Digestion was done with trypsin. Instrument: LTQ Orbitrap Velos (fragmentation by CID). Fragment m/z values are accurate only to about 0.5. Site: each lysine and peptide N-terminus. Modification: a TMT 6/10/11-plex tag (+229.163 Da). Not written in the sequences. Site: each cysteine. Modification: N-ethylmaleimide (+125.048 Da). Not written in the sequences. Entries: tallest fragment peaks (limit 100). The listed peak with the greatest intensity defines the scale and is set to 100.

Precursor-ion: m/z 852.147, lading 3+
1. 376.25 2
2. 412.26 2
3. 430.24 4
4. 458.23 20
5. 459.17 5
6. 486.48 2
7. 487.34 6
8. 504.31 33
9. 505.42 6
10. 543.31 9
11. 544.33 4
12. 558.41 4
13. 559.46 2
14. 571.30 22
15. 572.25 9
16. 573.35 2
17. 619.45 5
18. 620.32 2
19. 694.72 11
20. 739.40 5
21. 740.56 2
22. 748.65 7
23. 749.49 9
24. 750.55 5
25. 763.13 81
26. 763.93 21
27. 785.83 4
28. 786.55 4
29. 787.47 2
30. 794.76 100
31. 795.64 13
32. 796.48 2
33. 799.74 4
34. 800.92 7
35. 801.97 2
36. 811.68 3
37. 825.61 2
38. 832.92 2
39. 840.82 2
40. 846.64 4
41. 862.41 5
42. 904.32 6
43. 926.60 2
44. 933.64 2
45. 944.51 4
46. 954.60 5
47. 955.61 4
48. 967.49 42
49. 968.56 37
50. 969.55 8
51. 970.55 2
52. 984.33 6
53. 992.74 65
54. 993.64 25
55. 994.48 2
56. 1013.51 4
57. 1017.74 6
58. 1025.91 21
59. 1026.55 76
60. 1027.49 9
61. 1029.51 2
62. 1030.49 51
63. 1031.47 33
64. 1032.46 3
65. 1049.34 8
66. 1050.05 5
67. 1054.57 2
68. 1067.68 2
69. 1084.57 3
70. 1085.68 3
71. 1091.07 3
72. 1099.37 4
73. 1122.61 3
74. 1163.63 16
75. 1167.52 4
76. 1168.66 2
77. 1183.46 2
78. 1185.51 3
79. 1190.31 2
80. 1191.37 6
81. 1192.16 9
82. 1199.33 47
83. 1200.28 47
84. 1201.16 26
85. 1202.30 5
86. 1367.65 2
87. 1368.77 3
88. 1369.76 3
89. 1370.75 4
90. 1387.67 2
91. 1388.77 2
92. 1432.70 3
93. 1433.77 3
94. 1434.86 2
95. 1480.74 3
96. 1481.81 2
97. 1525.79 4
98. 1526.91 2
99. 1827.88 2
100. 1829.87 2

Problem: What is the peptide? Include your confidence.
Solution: {"CIPALDSLKPANEDQK": "near certain, 99%"}

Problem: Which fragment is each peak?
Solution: 794.76 [y10++]; 763.13 [b9++]; 992.74 [y14++]; 1030.49 [y7]; 967.49 [b6]; 504.31 [y2]; 1031.47 [y7 M+1]; 571.30 [b2]; 1025.91 [b14++]; 458.23 [b1]; 694.72 [y8++]; 572.25 [b2 M+1]; 543.31 [a2]; 1049.34 [y15++]; 487.34 [y2-NH3]; 505.42 [y2 M+1]; 459.17 [b1 M+1]; 619.45 [y3]; 862.41 [y5]; 739.40 [b4]; 1013.51 [y7-NH3]; 430.24 [a1]; 1167.52 [b8]; 1370.75 [y8-NH3]; 811.68 [b10++]; 740.56 [b4 M+1]; 376.25 [y1]; 1168.66 [b8 M+1]; 1054.57 [b7]; 620.32 [y3 M+1]

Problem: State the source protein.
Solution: 60 kDa heat shock protein, mitochondrial (Hspd1, P63038), residues 447 to 462.

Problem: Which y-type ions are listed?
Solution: y1, y2, y3, y5, y7, y8, y10, y14 and y15.

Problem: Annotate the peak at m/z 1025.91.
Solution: m/z 1025.91 is assigned as b14++, that is, the first 14 residues (CIPALDSLKPANED), charge 2+.

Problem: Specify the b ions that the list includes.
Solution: b1, b2, b4, b6, b7, b8, b9, b10 and b14.